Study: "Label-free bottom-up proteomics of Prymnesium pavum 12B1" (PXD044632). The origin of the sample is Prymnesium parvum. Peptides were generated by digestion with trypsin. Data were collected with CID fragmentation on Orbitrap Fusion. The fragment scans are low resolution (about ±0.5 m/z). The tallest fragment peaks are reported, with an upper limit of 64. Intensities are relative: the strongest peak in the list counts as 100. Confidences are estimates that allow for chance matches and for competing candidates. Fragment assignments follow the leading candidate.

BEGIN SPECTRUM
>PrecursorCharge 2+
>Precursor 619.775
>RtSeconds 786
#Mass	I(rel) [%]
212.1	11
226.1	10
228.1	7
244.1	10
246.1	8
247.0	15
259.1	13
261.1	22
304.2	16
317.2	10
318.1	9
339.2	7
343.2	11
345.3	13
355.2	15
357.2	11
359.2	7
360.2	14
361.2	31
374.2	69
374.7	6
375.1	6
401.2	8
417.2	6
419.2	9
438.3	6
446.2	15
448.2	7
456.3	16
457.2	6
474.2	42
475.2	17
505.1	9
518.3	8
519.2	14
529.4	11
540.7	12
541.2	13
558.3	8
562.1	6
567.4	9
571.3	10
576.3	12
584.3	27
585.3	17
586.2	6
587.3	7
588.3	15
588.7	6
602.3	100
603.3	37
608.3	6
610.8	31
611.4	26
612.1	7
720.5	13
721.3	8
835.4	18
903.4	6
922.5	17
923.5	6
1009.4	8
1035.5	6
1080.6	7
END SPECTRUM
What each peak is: y(5) (518.3); y(7) +SD (720.5); y(8) +D (835.4); y(9) +S (922.5); y(10) +S (1009.4); y(11) +A (1080.6); y(11)^2+ (540.7); y(12)^2+ +S (584.3); b(4) (317.2); b(6) +SD (519.2); b(11) (1035.5); b(3)-H2O (212.1); b(7)-H2O (588.3); b(10)-H2O (903.4); precursor-H2O^2+ (610.8); y(9) M+1 (923.5)
What it could be:
- ASASSDSDSLNGK	0.99
Modifications: none; Chemical formula: C47H79N15O24; Calculated monoisotopic mass: 1237.5422 Da; Share of listed intensity explained: 22%; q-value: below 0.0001; Protein: CCR4-NOT transcription complex subunit 1 (AB1Y20_001101, A0AB34KCL7); Measured neutral mass: 1237.535 Da; Order not fixed by the main ion series: S7-D8, S9-N11, G12-K13